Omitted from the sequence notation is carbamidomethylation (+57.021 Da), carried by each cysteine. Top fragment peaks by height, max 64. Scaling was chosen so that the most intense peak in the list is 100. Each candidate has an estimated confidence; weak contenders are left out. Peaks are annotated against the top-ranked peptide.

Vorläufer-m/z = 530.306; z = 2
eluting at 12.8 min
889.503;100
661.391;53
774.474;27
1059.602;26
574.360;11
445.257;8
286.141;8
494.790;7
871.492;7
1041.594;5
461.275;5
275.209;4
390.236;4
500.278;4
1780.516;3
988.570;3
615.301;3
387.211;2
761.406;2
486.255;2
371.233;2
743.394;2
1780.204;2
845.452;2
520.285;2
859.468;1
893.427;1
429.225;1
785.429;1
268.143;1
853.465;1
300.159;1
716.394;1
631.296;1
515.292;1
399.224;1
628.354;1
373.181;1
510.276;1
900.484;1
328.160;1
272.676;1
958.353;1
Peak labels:
275.209	y2+
390.236	y3+
461.275	y4+
574.360	y5+
661.391	y6+
774.474	y7+
889.503	y8+
445.257	y8++
988.570	y9+
494.790	y9++
286.141	b3+
399.224	b4+
486.255	b5+
871.492	y8-H2O+
371.233	a4+
1059.602	parent+
300.159	LAD internal
Hits:
  AVDISLADKK	0.99
Modifications: none; Formula: C46H82N12O16; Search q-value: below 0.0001; Protein's organism: Phytophthora nicotianae; Order not shown by the fragments: none

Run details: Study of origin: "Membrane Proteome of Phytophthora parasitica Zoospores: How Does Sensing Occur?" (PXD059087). Sampled organism(s): Phytophthora nicotianae. The sample: material: zoospore flagella membrane fraction; time: zoospore stage; medium: V8 liquid medium, then 2% water agar for 7 days, zoospores released in water; extract: membrane-enriched (Mem-PER), SDS-PAGE gel band in-gel tryptic digest. The digesting enzyme was trypsin. Source instrument: timsTOF Pro.